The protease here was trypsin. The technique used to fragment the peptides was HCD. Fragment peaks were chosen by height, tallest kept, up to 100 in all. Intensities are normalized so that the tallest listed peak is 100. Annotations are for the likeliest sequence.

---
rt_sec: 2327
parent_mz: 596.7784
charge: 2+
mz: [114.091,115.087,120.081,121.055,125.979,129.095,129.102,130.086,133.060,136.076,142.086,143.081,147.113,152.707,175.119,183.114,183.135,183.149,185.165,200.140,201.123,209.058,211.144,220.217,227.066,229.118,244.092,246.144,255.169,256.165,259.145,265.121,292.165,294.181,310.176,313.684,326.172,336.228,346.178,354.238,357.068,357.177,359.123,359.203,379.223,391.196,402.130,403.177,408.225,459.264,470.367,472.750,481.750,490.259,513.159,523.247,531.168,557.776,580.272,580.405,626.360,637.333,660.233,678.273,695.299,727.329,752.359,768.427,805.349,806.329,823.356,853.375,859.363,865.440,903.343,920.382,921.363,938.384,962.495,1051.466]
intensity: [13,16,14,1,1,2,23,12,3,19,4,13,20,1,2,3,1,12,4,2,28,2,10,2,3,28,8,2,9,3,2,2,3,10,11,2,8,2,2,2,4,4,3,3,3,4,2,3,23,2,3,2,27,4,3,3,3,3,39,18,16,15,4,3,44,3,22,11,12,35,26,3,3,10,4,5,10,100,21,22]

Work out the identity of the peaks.
m/z 114.091: a1+
m/z 120.081: imm(F)
m/z 129.102: y1-H2O+
m/z 130.086: y1-NH3+
m/z 142.086: b1+
m/z 147.113: y1+
m/z 201.123: internal-ID-CO
m/z 229.118: internal-ID
m/z 244.092: internal-DQ
m/z 255.169: b2+
m/z 294.181: y2+
m/z 357.177: internal-IDQ
m/z 391.196: y3-NH3+
m/z 403.177: y7-H2O++
m/z 408.225: y3+
m/z 523.247: y4+
m/z 580.272: y5+
m/z 678.273: y6-NH3+
m/z 695.299: y6+
m/z 805.349: y7-H2O+
m/z 806.329: y7-NH3+
m/z 823.356: y7+
m/z 920.382: y8-H2O+
m/z 921.363: y8-NH3+
m/z 938.384: y8+
m/z 1051.466: y9+

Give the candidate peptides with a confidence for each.
[Acetyl]-VIDQDGDNFK [99%]